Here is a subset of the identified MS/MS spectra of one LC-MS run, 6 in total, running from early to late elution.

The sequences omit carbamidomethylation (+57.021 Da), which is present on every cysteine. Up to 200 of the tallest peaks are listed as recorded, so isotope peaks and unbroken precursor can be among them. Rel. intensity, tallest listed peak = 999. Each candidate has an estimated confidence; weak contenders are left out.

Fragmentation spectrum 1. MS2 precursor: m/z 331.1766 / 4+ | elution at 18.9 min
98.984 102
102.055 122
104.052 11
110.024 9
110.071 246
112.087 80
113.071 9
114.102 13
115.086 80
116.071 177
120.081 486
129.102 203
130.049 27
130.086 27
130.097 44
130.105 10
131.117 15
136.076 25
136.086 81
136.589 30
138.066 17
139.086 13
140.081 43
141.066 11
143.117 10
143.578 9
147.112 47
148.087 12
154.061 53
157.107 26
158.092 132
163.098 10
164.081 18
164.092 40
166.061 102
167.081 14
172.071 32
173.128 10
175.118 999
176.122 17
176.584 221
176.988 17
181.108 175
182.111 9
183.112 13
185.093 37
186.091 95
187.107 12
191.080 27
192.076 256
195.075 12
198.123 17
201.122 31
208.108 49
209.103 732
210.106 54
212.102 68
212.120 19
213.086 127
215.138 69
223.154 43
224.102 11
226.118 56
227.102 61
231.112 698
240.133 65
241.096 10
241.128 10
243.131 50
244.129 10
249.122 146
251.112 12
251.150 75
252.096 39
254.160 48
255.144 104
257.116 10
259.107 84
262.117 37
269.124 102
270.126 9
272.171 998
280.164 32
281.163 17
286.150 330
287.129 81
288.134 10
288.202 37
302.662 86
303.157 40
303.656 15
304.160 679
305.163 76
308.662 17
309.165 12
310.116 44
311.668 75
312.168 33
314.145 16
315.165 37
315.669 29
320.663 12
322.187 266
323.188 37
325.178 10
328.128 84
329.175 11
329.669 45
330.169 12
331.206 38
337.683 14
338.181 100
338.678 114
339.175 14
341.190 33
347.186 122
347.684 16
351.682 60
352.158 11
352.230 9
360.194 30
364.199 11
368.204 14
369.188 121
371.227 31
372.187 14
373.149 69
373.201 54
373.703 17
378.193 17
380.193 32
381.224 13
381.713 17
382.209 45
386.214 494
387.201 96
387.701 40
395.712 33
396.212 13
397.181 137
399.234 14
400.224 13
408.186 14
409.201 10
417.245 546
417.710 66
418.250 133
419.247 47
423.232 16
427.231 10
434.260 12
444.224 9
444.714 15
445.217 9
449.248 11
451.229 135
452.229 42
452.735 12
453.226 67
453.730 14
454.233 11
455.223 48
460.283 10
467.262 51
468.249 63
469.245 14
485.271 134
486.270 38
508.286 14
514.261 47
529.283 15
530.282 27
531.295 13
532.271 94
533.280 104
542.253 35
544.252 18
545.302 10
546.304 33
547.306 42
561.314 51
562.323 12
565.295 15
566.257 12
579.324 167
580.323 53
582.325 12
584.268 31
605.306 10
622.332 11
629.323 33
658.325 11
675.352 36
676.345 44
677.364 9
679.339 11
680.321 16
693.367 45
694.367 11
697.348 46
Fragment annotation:
102.055 → immonium E
110.071 → immonium H
112.087 → immonium R-NH3
143.578 → y2-H2O^2+
157.107 → y1-H2O
158.092 → y1-NH3
175.118 → y1
176.122 → y1 M+1
181.108 → a2
182.111 → a2 M+1
185.093 → PD-CO internal
209.103 → b2
210.106 → b2 M+1
212.102 → NP internal
213.086 → PD internal
223.154 → HL-CO internal
226.118 → b4^2+
251.150 → HL internal
281.163 → b5-H2O^2+
286.150 → y2-H2O
304.160 → y2
305.163 → y2 M+1
315.165 → y5^2+
315.669 → y5^2+ M+1
322.187 → b3
323.188 → b3 M+1
338.181 → b6-H2O^2+
347.186 → b6^2+
371.227 → LEK internal
372.187 → y6^2+
380.193 → HLE internal
387.201 → b7-NH3^2+
387.701 → b7-NH3^2+ M+1
395.712 → b7^2+
396.212 → b7^2+ M+1
399.234 → y3-H2O
417.245 → y3
418.250 → y3 M+1
423.232 → a4
427.231 → y7-H2O^2+
444.224 → b8-H2O^2+
444.714 → b8-NH3^2+
445.217 → b8-NH3^2+ M+1
451.229 → b4
452.229 → b4 M+1
453.226 → b8^2+
453.730 → b8^2+ M+1
454.233 → b8^2+ M+2
455.223 → KNPD internal
485.271 → LEKN internal
486.270 → LEKN internal M+1
508.286 → HLEK internal
514.261 → y4-H2O
532.271 → y4
561.314 → b5-H2O
562.323 → b5-H2O M+1
579.324 → b5
580.323 → b5 M+1
629.323 → y5
675.352 → b6-H2O
676.345 → b6-NH3
693.367 → b6
694.367 → b6 M+1
Candidate peptides:
1) AHLEKNPDLER	firm

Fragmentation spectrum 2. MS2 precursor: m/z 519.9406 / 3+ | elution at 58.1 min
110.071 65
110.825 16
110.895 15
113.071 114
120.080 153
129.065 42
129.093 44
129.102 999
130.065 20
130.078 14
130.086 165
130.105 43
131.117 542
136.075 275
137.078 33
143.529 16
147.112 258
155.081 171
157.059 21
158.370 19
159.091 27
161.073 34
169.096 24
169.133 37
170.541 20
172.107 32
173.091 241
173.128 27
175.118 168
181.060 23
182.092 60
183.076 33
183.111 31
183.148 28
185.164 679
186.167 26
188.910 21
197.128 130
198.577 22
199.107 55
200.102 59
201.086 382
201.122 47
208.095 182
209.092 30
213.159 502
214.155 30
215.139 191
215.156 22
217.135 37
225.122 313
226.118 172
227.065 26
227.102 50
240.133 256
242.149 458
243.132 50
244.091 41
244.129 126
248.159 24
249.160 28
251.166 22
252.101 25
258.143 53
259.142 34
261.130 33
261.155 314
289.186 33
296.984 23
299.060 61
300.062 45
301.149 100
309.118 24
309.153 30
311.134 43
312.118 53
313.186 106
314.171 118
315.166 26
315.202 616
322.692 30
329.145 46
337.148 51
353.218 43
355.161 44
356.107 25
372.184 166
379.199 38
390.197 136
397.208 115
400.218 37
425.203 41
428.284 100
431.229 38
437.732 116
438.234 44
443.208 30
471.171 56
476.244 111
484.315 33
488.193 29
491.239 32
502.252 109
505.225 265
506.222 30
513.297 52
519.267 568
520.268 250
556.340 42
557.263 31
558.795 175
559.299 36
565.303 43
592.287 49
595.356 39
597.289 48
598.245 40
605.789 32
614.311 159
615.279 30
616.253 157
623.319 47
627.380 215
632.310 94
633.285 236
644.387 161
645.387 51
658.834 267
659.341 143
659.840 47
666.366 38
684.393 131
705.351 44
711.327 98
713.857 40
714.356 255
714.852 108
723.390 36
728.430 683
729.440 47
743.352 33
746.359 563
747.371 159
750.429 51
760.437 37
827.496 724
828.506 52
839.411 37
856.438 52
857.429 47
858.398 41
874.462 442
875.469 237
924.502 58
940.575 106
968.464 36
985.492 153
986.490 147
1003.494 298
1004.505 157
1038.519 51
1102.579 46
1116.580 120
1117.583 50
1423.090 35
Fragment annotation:
129.102 → y1-H2O
130.086 → y1-NH3
147.112 → y1
214.155 → a2
225.122 → b2-NH3
242.149 → b2
244.129 → y2-NH3
261.155 → y2
311.134 → QAE-H2O internal
313.186 → b3
314.171 → AEI internal
329.145 → QAE internal
372.184 → y3-H2O
390.197 → y3
425.203 → b4-NH3
437.732 → y7^2+
438.234 → y7^2+ M+1
484.315 → IEKL internal
488.193 → y4-NH3
502.252 → y8^2+
505.225 → y4
558.795 → y9^2+
559.299 → y9^2+ M+1
614.311 → y10-H2O^2+
615.279 → y5-H2O
616.253 → y5-NH3
623.319 → y10^2+
633.285 → y5
658.834 → y11^2+
659.341 → y11^2+ M+1
659.840 → y11^2+ M+2
713.857 → y12-H2O^2+
714.356 → y12-NH3^2+
714.852 → y12-NH3^2+ M+1
746.359 → y6
856.438 → y7-H2O
857.429 → y7-NH3
874.462 → y7
875.469 → y7 M+1
985.492 → y8-H2O
986.490 → y8-H2O M+1
1003.494 → y8
1004.505 → y8 M+1
1116.580 → y9
1117.583 → y9 M+1
Candidate peptides:
1) LQAEIEKLQDENK	firm

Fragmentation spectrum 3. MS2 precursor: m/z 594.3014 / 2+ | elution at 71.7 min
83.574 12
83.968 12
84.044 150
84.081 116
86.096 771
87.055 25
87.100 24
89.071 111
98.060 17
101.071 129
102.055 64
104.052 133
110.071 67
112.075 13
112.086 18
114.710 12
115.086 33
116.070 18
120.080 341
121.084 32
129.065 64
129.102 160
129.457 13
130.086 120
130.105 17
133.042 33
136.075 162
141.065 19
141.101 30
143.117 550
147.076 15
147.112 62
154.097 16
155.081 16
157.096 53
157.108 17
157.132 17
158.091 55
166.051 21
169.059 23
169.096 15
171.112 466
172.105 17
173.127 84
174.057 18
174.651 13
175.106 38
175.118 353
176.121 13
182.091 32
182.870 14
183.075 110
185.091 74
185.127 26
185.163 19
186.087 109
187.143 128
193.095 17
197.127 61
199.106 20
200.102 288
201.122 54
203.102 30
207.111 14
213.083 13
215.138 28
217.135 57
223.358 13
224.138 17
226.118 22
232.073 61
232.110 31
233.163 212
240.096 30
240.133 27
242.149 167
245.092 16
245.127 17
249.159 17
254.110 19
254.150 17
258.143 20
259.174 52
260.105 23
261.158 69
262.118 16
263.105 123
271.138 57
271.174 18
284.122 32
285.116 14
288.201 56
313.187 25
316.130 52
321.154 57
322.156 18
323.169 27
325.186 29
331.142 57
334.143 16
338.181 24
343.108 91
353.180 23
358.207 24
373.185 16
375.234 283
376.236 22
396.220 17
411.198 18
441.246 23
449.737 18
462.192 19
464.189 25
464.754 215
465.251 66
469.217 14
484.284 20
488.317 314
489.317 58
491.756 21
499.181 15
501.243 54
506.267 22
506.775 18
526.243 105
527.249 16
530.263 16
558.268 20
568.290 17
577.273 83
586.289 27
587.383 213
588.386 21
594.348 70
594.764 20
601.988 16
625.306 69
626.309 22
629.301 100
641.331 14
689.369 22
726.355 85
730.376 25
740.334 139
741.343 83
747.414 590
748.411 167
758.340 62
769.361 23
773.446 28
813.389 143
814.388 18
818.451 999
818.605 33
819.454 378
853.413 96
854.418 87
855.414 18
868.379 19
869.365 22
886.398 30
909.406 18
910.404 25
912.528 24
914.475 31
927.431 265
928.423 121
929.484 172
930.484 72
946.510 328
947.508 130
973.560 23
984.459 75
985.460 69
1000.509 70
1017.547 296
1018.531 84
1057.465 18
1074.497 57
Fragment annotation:
86.096 → immonium L/I
87.055 → immonium N
87.100 → immonium L/I M+1
104.052 → immonium M
112.086 → immonium R-NH3
120.080 → immonium F
121.084 → immonium F M+1
136.075 → immonium Y
157.108 → y1-H2O
158.091 → y1-NH3
175.118 → y1
176.121 → y1 M+1
233.163 → a2
240.133 → TVG-H2O internal
258.143 → TVG internal
261.158 → b2
321.154 → y2-NH3
322.156 → y2-NH3 M+1
338.181 → y2
469.217 → y3
526.243 → y4
527.249 → y4 M+1
625.306 → y5
626.309 → y5 M+1
726.355 → y6
813.389 → y7
814.388 → y7 M+1
909.406 → y8-H2O
910.404 → y8-NH3
927.431 → y8
1057.465 → y9-NH3
1074.497 → y9
Candidate peptides:
1) LFNSTVGMYR	good
Probable second peptide in the scan: TTMLYICER, 2+, precursor 593.78. Ions: b2 203.102, b3 334.143, y3 464.189, y4 577.273, y5 740.334, y6 853.413, y7 984.459

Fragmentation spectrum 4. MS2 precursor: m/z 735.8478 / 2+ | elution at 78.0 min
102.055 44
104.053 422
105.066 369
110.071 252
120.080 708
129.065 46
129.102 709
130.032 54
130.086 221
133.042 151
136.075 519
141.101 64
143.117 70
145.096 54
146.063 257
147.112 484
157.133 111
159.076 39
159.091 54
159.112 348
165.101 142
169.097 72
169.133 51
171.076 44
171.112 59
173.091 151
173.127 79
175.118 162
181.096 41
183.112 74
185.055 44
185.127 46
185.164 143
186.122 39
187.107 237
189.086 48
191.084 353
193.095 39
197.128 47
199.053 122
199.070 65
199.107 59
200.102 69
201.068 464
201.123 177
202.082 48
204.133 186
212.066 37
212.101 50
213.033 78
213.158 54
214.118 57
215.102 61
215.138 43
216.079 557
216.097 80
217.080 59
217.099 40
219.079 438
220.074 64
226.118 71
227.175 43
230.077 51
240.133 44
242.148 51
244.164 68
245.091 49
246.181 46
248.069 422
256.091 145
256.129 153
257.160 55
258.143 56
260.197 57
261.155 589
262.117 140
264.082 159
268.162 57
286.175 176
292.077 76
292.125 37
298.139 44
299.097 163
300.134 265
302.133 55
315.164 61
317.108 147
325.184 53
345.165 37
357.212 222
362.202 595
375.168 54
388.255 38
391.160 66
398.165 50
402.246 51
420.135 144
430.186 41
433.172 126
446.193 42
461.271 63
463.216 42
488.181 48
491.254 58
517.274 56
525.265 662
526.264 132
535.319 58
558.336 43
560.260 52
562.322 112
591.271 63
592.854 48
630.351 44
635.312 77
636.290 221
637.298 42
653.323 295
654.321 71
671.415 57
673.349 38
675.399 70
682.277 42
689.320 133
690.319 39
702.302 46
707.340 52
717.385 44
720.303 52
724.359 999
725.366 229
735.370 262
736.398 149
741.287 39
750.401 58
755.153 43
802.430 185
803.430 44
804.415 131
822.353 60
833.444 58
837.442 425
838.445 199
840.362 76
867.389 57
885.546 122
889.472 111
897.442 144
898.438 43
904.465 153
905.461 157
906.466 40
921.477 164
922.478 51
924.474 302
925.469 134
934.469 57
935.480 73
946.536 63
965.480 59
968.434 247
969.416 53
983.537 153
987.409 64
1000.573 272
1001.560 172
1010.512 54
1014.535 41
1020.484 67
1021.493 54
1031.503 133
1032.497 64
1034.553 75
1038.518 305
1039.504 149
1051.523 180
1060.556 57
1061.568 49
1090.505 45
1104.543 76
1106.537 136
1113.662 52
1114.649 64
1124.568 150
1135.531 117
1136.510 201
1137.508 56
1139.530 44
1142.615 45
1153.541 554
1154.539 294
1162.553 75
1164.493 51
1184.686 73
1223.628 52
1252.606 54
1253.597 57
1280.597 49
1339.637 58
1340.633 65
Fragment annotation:
104.053 → immonium M
129.102 → y1-H2O
130.086 → y1-NH3
136.075 → immonium Y
147.112 → y1
157.133 → LA-CO internal
159.076 → TG internal
173.127 → SL-CO internal
183.112 → SL-H2O internal
185.127 → LA internal
186.122 → y2-H2O
187.107 → y2-NH3
191.084 → a2
200.102 → AQ internal
201.068 → b2-H2O
201.123 → SL internal
202.082 → NS internal
204.133 → y2
215.102 → VD internal
216.097 → TGG internal
219.079 → b2
230.077 → DN internal
261.155 → y3
292.125 → QY internal
299.097 → DNS-H2O internal
300.134 → b3-H2O
302.133 → SVD internal
315.164 → NSL internal
317.108 → DNS internal
362.202 → y4
433.172 → b4
525.265 → y5
526.264 → y5 M+1
635.312 → y6-H2O
636.290 → y6-NH3
637.298 → y6-NH3 M+1
653.323 → y6
654.321 → y6 M+1
724.359 → y7
725.366 → y7 M+1
837.442 → y8
838.445 → y8 M+1
924.474 → y9
925.469 → y9 M+1
1038.518 → y10
1135.531 → y11-H2O
1136.510 → y11-NH3
1137.508 → y11-NH3 M+1
1153.541 → y11
1154.539 → y11 M+1
1252.606 → y12
1339.637 → y13
1340.633 → y13 M+1
Candidate peptides:
1) MSVDNSLAQYTGGK	firm

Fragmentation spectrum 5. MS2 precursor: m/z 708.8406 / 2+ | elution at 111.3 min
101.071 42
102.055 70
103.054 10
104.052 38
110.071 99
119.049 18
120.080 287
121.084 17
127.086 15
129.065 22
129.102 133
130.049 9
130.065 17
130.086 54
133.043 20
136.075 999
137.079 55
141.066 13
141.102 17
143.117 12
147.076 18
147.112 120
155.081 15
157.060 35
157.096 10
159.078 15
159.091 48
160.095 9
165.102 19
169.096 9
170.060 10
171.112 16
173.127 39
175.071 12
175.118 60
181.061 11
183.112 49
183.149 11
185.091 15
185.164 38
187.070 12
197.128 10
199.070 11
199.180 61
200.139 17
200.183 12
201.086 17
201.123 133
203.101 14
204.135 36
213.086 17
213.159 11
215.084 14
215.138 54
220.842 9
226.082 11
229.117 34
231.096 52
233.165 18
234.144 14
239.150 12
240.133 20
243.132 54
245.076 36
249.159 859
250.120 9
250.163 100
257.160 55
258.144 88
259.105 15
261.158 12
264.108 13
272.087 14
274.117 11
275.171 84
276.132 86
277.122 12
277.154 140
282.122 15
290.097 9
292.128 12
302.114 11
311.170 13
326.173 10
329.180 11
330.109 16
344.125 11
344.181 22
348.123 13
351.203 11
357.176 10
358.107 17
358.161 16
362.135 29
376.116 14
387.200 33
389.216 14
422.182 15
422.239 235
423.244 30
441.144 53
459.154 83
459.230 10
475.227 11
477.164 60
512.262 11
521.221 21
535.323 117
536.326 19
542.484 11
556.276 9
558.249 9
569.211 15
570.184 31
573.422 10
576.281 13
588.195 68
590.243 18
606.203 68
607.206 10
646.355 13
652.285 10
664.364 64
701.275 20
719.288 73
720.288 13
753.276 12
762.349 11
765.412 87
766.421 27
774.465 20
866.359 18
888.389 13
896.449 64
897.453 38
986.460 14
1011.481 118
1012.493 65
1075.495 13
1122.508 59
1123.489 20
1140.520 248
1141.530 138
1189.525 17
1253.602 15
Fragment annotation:
101.071 → immonium Q
102.055 → immonium E
104.052 → immonium M
120.080 → immonium F
121.084 → immonium F M+1
129.102 → y1-H2O
130.086 → y1-NH3
136.075 → immonium Y
137.079 → immonium Y M+1
147.112 → y1
203.101 → TE-CO internal
213.086 → TE-H2O internal
215.138 → IE-CO internal
231.096 → TE internal
233.165 → IF-CO internal
243.132 → IE internal
245.076 → ED internal
249.159 → a2
250.163 → a2 M+1
257.160 → y2-H2O
258.144 → y2-NH3
261.158 → IF internal
275.171 → y2
276.132 → FQ internal
277.154 → b2
330.109 → DMT-H2O internal
344.125 → MTE-H2O internal
344.181 → TEI internal
348.123 → DMT internal
358.107 → EDM-H2O internal
358.161 → IED internal
362.135 → MTE internal
376.116 → EDM internal
389.216 → IFQ internal
422.239 → y3
423.244 → y3 M+1
477.164 → EDMT internal
521.221 → b4
535.323 → y4
536.326 → y4 M+1
646.355 → y5-H2O
664.364 → y5
765.412 → y6
766.421 → y6 M+1
896.449 → y7
897.453 → y7 M+1
1011.481 → y8
1122.508 → y9-H2O
1123.489 → y9-NH3
1140.520 → y9
1141.530 → y9 M+1
1253.602 → y10
Candidate peptides:
1) YIEDMTEIFQK	firm

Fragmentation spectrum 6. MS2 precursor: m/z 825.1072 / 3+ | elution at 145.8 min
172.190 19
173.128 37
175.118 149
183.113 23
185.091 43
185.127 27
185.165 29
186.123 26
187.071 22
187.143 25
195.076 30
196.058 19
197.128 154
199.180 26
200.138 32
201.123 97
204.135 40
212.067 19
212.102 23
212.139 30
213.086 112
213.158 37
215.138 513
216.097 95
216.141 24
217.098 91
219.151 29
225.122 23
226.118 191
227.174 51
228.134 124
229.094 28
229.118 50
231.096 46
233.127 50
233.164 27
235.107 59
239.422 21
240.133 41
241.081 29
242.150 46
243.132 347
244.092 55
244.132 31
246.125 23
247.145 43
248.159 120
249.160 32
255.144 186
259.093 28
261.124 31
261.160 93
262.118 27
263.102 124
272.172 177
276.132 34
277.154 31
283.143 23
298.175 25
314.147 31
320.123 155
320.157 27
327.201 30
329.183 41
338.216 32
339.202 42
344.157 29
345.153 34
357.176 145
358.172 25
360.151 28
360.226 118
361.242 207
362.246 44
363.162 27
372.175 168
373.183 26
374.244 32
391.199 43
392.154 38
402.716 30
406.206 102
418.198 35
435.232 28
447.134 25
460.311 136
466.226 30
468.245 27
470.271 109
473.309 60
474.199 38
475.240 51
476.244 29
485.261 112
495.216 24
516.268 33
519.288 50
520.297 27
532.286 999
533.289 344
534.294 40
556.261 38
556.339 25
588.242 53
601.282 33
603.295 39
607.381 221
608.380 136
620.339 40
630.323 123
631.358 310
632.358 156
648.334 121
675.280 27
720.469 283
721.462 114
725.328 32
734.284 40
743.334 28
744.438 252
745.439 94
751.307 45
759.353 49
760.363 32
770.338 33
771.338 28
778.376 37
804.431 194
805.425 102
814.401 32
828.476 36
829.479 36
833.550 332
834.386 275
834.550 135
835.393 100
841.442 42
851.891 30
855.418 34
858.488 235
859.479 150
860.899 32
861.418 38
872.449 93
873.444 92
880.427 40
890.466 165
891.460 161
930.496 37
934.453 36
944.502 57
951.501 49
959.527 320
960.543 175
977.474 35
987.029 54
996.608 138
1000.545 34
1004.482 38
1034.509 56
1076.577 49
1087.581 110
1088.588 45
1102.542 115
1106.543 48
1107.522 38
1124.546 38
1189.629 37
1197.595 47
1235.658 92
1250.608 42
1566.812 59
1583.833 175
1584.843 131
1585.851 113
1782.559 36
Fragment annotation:
215.138 → a2
216.141 → a2 M+1
225.122 → b2-H2O
243.132 → b2
244.132 → b2 M+1
248.159 → y2
249.160 → y2 M+1
357.176 → ELN internal
360.151 → PDF internal
360.226 → IFV internal
361.242 → y3
362.246 → y3 M+1
372.175 → b3
374.244 → LIF internal
391.199 → NYL internal
392.154 → NNY internal
406.206 → NKY internal
460.311 → y4
473.309 → LIFV internal
474.199 → PDFN internal
485.261 → b4
519.288 → LNKY internal
588.242 → PDFNN internal
607.381 → y5
608.380 → y5 M+1
720.469 → y6
751.307 → PDFNNY internal
833.550 → y7
834.550 → y7 M+1
872.449 → b7-H2O
890.466 → b7
996.608 → y8
1102.542 → b9
1566.812 → y13-NH3
1583.833 → y13
1584.843 → y13 M+1
1585.851 → y13 M+2
Candidate peptides:
1) LEELNKYPDFNNYLIFVLTK	firm

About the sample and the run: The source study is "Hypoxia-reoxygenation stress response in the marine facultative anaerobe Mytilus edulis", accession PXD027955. The sample is from Mytilus edulis. Sample conditions: material: digestive gland mitochondria; extract: phosphoprotein enrichment; treatment: hypoxia-reoxygenation (10 min anoxia, 15 min reoxygenation). Enzymatic digestion was performed using trypsin. The mass spectrometer used for acquisition was Q Exactive.